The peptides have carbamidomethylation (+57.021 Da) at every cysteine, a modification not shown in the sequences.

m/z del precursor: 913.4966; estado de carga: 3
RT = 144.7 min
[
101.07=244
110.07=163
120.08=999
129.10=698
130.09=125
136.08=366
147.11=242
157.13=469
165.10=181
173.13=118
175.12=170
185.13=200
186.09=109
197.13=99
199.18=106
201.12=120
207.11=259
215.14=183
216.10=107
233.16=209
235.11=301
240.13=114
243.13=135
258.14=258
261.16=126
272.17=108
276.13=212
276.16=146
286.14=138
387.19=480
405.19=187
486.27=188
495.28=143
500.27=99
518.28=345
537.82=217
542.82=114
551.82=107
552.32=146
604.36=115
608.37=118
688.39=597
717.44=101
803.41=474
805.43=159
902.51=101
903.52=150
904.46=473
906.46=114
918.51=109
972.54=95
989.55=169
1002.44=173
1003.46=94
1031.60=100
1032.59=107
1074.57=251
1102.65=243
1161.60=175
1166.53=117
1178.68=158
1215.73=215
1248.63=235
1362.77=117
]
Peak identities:
y1 +K 147.11
y3 +EE 405.19
y4 +I 518.28
y6 +GI 688.39
y7 +N(deam) 803.41
y8 +T 904.46
y10 +GL 1074.57
y11 +S 1161.60
y12 +S 1248.63
b2 +AI 185.13
b6 604.36
b7 +L 717.44
b9 +AN 902.51
b10 +S 989.55
b10++ 495.28
b11 +I 1102.65
b11++ 551.82
b12 +L 1215.73
b12++ 608.37
b13 +F 1362.77
y1-H2O 129.10
y1-NH3 130.09
y2-H2O 258.14
y3-H2O 387.19
y4-H2O 500.27
b10-H2O++ 486.27
b11-H2O++ 542.82
a2 157.13
int(SI-CO) 173.13
int(AN) 186.09
int(LT-H2O) 197.13
int(SI) 201.12
int(LT) 215.14
int(QS) 216.10
int(LF-CO) 233.16
int(IE) 243.13
int(LF) 261.16
int(N(deam)GI) 286.14
immonium Q 101.07
immonium H 110.07
immonium F 120.08
b11++ 13C 552.32
Ranked matches:
  AIKGPHLANSILFQSSGLTN(deam)GIIEEK: 99%
Mods: deamidation on N20 | Elemental formula: C122H200N32O39 | Calculated monoisotopic mass: 2737.4650 Da | Precursor mass error: +1.1 ppm | Matched intensity: 74% | Bonds covered: 17 of 25 | Organism: Homo sapiens | Precursor neutral mass: 2737.468 Da

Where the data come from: In terms of species, the sample is from Homo sapiens. Conditions of this sample: strain: primary human umbilical vein endothelial cells (HUVEC); material: cells; extract: nuclear protein fraction; treatment: untreated control; method: Q Exactive, data-dependent label-free. Digestion: trypsin. For these spectra the fragmentation method was HCD.